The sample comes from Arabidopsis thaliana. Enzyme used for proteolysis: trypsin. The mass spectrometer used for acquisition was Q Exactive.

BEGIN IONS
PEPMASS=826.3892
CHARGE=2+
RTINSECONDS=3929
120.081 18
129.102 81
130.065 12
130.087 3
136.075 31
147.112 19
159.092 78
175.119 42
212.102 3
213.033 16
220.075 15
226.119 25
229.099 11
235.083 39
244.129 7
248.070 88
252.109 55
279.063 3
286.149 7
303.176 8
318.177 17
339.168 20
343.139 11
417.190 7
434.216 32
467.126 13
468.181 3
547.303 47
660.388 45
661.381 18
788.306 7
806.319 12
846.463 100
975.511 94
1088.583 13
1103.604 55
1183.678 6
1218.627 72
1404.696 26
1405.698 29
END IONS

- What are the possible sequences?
  1) SC(+57.02)WDKEWLLMQR (high, 99%)

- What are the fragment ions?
  175.119 y1, 303.176 y2, 434.216 y3, 547.303 y4, 660.388 y5, 846.463 y6, 975.511 y7, 1103.604 y8, 1218.627 y9, 1404.696 y10, 248.070 b2, 806.319 b6, 286.149 y2-NH3, 417.190 y3-NH3, 788.306 b6-H2O, 220.075 a2, 244.129 DK internal, 159.092 Imm-W, 1405.698 y10 isotope

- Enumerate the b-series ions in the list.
  b2 and b6.

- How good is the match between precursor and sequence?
  The mass error is -0.5 ppm, as the calculated m/z is 826.3896.